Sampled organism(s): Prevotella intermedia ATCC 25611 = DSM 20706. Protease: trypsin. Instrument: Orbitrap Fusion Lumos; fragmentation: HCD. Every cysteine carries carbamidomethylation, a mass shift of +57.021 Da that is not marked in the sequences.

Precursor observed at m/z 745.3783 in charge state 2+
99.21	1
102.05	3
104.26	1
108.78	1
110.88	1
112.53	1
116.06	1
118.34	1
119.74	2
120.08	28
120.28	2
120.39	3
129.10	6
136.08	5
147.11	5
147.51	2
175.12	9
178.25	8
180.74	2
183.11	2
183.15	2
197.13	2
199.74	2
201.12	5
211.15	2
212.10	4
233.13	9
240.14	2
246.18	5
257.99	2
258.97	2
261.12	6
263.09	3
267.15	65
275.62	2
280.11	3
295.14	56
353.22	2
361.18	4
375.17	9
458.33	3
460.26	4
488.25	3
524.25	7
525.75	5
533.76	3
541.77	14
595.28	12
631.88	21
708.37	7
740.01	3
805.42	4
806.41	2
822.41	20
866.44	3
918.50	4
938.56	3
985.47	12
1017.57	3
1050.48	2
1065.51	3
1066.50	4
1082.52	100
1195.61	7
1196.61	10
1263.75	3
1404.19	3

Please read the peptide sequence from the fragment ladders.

Since the precursor at m/z 745.3783 has charge 2+, its neutral mass is 1488.742 Da.

y ladder from the C-terminus, baseline water + proton = 19.018:
y1 175.12: +156.10 = R
y? 361.18: +186.06 = a gap consistent with W, or A + D, or E + G
y? 524.25: +163.07 = Y
y? 595.28: +71.03 = A
y? 708.37: +113.09 = L/I
y? 822.41: +114.04 = N
y? 985.47: +163.06 = Y
y? 1082.52: +97.05 = P
y? 1195.61: +113.09 = L/I
Gap between the last y ion and the whole peptide (MH+): 294.14 = a mass that would fit F + F

That gives <gap 294.14>LPYNLAY<gap 186.06>R; these steps do not settle the rest. Mass does not tell L from I, so L stands for either.

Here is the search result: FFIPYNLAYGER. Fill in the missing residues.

FF weighs 294.137, for the gap of 294.14.
GE weighs 186.064, for the gap of 186.06.
Total: 1488.740 Da calculated, 1488.742 Da from the precursor.

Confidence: 99%
Ion assignments:
y1 175.12
y3 361.18
y4 524.25
y5 595.28
y6 708.37
y7 822.41
y8 985.47
y9 1082.52
y9^2+ 541.77
y10 1195.61
b2 295.14
y9-17 1065.51
a2 267.15
int IP-28 183.15
int IP 211.15
int PY-28 233.13
int PY 261.12
int PYN 375.17
int IPYN 488.25
E immonium 102.05
F immonium 120.08
Y immonium 136.08
y9-17 M+1 1066.50